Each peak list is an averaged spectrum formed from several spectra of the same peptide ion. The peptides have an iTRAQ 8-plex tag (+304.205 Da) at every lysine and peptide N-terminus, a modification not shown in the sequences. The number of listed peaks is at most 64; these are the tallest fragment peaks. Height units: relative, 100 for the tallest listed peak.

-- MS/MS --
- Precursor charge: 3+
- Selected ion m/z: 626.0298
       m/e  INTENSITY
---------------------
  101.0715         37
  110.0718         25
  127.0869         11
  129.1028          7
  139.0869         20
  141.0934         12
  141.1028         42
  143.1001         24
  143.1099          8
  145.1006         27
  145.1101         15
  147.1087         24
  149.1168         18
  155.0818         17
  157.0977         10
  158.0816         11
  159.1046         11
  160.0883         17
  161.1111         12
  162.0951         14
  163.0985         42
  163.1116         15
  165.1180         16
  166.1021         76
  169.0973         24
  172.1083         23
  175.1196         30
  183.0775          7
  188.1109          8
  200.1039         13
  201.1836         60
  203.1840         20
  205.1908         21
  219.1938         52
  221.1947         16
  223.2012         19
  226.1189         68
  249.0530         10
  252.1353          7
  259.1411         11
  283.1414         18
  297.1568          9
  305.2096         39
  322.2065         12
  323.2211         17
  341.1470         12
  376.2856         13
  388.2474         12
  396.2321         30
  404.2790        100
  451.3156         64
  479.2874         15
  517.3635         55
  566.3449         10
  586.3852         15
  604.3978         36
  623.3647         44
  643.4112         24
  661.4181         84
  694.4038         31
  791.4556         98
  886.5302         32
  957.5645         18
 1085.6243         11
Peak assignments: y(1) at 451.3156, y(2) at 566.3449, y(3) at 623.3647, y(4) at 694.4038, y(5) at 791.4556, y(5)^2 at 396.2321, b(1) at 404.2790, b(2) at 517.3635, b(3) at 604.3978, b(4) at 661.4181, b(6) at 886.5302, b(7) at 957.5645, b(8) at 1085.6243, b(3)-H2O at 586.3852, b(4)-H2O at 643.4112, a(1) at 376.2856, int PAG at 226.1189, int GPQ at 283.1414, int PQA at 297.1568, int PAGD at 341.1470, imm Q at 101.0715, intact tag at 305.2096
Potential peptides:
#1 VLSGPQAQPAGDK | 0.99
Modifications: only the fixed ones; Bonds covered: 11 of 12; Source protein: 6-phosphogluconate dehydrogenase, decarboxylating (gnd, P00350); Position in protein: 302-314; Organism: Escherichia coli

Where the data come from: The sample is from Escherichia coli. Fragmentation used: HCD.